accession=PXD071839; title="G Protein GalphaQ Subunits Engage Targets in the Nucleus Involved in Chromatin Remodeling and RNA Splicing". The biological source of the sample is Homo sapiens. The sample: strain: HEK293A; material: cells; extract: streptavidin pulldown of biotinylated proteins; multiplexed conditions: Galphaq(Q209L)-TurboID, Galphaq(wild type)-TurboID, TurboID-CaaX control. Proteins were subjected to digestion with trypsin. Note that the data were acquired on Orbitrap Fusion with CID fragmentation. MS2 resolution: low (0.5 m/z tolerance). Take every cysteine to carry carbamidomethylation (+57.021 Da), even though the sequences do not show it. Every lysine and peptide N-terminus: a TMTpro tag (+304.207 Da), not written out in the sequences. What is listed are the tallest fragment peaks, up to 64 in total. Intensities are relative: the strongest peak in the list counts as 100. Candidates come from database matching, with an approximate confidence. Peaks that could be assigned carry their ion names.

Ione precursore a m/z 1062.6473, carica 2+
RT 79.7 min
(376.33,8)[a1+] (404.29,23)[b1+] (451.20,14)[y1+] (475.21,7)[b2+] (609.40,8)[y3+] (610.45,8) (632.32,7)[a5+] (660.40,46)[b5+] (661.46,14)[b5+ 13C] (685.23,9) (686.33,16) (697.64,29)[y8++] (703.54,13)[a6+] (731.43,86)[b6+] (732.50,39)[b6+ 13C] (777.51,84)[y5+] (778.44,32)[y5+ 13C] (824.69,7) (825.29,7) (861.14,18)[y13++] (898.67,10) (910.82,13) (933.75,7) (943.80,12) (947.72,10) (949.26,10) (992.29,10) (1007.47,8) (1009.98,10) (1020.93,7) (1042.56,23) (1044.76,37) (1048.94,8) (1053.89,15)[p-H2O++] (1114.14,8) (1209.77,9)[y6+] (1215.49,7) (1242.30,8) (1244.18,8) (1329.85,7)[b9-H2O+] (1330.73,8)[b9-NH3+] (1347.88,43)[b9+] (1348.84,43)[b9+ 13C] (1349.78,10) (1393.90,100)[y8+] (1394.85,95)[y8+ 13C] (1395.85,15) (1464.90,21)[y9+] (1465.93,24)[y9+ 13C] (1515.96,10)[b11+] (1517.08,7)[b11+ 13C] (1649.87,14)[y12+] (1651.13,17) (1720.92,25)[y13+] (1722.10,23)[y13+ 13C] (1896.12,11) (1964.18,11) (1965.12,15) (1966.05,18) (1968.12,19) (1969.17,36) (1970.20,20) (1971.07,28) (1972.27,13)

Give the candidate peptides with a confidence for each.
VAGGAAPSKPASAK (near certain)